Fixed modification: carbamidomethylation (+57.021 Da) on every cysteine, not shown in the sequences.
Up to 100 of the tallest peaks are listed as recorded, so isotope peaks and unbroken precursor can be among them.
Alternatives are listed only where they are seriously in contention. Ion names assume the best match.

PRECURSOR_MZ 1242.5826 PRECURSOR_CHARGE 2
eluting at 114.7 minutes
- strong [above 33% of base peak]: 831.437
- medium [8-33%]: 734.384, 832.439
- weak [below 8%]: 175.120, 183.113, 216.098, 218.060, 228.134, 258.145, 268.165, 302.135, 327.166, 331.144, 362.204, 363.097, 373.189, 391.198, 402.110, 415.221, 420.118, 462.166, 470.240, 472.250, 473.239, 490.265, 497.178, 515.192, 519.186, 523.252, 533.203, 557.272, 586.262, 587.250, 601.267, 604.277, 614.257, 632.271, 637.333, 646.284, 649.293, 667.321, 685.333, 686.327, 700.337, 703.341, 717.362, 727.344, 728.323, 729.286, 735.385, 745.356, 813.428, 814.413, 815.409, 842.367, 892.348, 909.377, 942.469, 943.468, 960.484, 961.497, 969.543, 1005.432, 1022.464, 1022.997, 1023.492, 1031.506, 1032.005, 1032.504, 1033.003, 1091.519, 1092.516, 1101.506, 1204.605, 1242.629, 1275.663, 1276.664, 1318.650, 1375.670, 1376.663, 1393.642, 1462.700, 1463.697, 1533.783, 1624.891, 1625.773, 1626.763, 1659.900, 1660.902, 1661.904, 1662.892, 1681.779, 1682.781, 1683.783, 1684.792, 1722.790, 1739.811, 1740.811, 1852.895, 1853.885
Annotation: 362.204 = y3 +SQK, 490.265 = y4 +Q, 637.333 = y5 +F, 734.384 = y6 +P, 831.437 = y7 +P, 960.484 = y8 +E, 1091.519 = y9 +M, 1204.605 = y10 +L, 1318.650 = y11 +N, 1375.670 = y12 +G, 1462.700 = y13 +S, 1625.773 = y14 +Y, 1739.811 = y15 +N, 1852.895 = y16 +I, 331.144 = b3 +LGC, 533.203 = b5 +SD, 632.271 = b6 +V, 745.356 = b7 +I, 1022.464 = b9 +NY, 1393.642 = b13, 258.145 = y2-NH3, 472.250 = y4-H2O, 473.239 = y4-NH3, 717.362 = y6-NH3, 813.428 = y7-H2O, 814.413 = y7-NH3, 942.469 = y8-H2O, 1722.790 = y15-NH3, 515.192 = b5-H2O, 614.257 = b6-H2O, 727.344 = b7-H2O, 842.367 = b8-NH3, 1005.432 = b9-NH3, 604.277 = a6, 216.098 = internal-QS, 218.060 = internal-GC, 228.134 = internal-IN, 302.135 = internal-SDV, 363.097 = internal-CSD, 373.189 = internal-PFQ, 391.198 = internal-INY, 415.221 = internal-SDVI, 420.118 = internal-GCSD, 462.166 = internal-CSDV, 470.240 = internal-PPFQ, 557.272 = internal-PPFQS, 685.333 = internal-PPFQSQ, 735.385 = y6+i, 815.409 = y7-NH3+i, 832.439 = y7+i, 943.468 = y8-H2O+i, 1092.516 = y9+i, 1376.663 = y12+i, 1463.697 = y13+i, 1626.763 = y14+i, 1740.811 = y15+i, 1853.885 = y16+i
Peptide candidates:
1. LGCSDVINYSGNLMEPPFQSQK | 99%
Modifications: only the fixed ones | Molecular formula: C107H166N28O36S2 | Precursor mass error: +1.8 ppm | Explained intensity: 75% | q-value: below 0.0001 | Observed mass: 2483.151 Da | Residues whose order the peaks leave open: L1-C3, S4-D5, S20-K22

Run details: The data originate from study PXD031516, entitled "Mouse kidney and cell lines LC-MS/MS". Taxon: Mus musculus. Enzyme: trypsin. Peptides were fragmented with HCD.